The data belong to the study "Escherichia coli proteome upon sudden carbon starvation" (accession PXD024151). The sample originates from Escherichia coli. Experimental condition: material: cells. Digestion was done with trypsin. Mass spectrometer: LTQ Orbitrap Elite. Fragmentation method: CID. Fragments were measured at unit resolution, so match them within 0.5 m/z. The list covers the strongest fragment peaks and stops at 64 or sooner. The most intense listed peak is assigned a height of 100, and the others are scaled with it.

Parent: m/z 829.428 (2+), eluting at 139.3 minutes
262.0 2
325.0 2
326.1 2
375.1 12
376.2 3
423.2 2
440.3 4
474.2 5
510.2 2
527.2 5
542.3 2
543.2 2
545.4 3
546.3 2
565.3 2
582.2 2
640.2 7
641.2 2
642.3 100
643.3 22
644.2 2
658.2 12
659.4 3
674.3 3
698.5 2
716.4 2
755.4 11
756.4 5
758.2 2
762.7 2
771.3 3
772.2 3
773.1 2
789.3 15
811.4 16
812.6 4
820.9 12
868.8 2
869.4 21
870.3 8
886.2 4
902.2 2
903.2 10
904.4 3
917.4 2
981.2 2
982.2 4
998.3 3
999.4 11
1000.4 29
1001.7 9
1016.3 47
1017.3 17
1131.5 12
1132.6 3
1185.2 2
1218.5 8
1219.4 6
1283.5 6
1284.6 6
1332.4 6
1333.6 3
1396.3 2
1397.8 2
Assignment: DPLNSMMNIPAVLSR
Confidence in the match: 0.99
Modified residues: none | Calculated mass: 1656.8327 Da | Explained intensity: 80% | Bond coverage: 11 of 14 | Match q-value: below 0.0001
Ions assigned: y2 262.0, y3 375.1, y3 M+1 376.2, b4-NH3 423.2, y4 474.2, b5-NH3 510.2, y5 545.4, b6-H2O 640.2, y6 642.3, y6 M+1 643.3, b6 658.2, b6 M+1 659.4, y7 755.4, y7 M+1 756.4, b7-H2O 771.3, b7 789.3, y8 869.4, y8 M+1 870.3, b8-NH3 886.2, b8 903.2, b8 M+1 904.4, b9-H2O 998.3, b9-NH3 999.4, y9 1000.4, b9 1016.3, b9 M+1 1017.3, y10 1131.5, y10 M+1 1132.6, y11 1218.5, y11 M+1 1219.4, b12 1283.5, y12 1332.4, y12 M+1 1333.6